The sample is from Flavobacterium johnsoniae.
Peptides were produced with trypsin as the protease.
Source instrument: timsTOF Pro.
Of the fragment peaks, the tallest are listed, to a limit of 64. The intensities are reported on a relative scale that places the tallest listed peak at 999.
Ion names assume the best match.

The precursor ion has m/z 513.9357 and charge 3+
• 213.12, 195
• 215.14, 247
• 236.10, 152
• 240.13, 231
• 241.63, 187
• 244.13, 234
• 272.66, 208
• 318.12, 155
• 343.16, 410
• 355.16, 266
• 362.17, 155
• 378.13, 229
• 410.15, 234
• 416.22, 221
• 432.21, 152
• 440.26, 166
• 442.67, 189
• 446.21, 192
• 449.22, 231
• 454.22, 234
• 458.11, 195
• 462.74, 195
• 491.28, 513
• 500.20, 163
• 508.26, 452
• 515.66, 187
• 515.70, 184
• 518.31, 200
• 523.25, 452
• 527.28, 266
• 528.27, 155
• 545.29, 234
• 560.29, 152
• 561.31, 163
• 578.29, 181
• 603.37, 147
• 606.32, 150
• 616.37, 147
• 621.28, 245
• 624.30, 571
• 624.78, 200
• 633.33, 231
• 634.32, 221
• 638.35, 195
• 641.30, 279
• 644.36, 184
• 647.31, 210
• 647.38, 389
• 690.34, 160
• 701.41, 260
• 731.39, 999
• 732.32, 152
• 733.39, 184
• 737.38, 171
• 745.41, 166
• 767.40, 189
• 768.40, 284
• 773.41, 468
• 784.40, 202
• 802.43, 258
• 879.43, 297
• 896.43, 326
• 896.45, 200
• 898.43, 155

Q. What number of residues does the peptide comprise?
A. It has 13 residues.

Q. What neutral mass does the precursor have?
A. 1538.785 Da, i.e. (m/z − 1.00728) × 3.

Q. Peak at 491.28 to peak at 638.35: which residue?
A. A residue mass of 147.07, that of phenylalanine (F), matches the observed gap of 147.07.

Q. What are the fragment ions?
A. y4 at 491.28 | y5 at 638.35 | y6 at 767.40 | y7 at 896.43 | b2 at 244.13 | b5 at 545.29 | b6 at 644.36 | b7 at 773.41 | y7-NH3 at 879.43 | b4-H2O at 440.26 | b5-H2O at 527.28 | b5-NH3 at 528.27 | a6 at 616.37 | precursor-NH3+++ at 508.26

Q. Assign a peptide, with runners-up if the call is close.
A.
#1 KDTLSVEEFEKSK, probability 0.99
Likely also present: SKLESSVAITTM(+15.99)GAK, charge 3, m/z 513.61; its peaks: y5 at 523.25 | y6 at 624.30 | b7 at 731.39 | y7 at 737.38 | b8 at 802.43